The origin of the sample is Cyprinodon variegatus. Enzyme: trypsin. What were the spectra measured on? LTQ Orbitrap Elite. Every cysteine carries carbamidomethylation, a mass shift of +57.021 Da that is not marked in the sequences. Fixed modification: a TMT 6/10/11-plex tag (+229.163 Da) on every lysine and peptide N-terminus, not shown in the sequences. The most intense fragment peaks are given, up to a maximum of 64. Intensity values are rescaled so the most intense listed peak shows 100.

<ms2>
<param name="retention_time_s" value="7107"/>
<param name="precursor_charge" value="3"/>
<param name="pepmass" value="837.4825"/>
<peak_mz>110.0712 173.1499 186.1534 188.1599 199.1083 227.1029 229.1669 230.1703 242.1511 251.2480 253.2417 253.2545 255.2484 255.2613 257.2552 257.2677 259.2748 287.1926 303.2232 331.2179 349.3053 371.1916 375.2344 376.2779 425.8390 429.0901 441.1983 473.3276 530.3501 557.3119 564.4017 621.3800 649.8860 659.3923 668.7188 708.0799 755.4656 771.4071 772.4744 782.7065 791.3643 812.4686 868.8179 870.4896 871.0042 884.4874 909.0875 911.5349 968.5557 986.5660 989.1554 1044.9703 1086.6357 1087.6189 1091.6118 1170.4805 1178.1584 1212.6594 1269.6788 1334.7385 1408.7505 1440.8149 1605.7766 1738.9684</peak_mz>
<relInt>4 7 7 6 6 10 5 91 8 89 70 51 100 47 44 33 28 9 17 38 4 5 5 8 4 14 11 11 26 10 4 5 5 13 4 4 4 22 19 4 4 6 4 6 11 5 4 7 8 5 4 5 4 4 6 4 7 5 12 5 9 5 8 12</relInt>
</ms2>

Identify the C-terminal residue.
K = lysine.

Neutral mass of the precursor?
First m/z − 1.00728, then × 3: 2509.426 Da.

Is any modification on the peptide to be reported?
No, there is none to report.

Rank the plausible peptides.
TPEVDIKGPEVDIEGPK, 99%

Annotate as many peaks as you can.
| m/z | ion |
|---|---|
| 230.1703 | tag ion |
| 303.2232 | a1 |
| 331.2179 | b1 |
| 376.2779 | y1 |
| 441.1983 | int(PEVD) |
| 473.3276 | y2 |
| 530.3501 | y3 |
| 557.3119 | b3 |
| 621.3800 | b7++ |
| 649.8860 | b8++ |
| 659.3923 | y4 |
| 771.4071 | b5 |
| 772.4744 | y5 |
| 812.4686 | b11++ |
| 870.4896 | y6-NH3 |
| 884.4874 | b6 |
| 911.5349 | int(PEVDIK) |
| 968.5557 | y7-H2O |
| 986.5660 | y7 |
| 1212.6594 | y9 |
| 1269.6788 | y10 |
| 1738.9684 | b12 |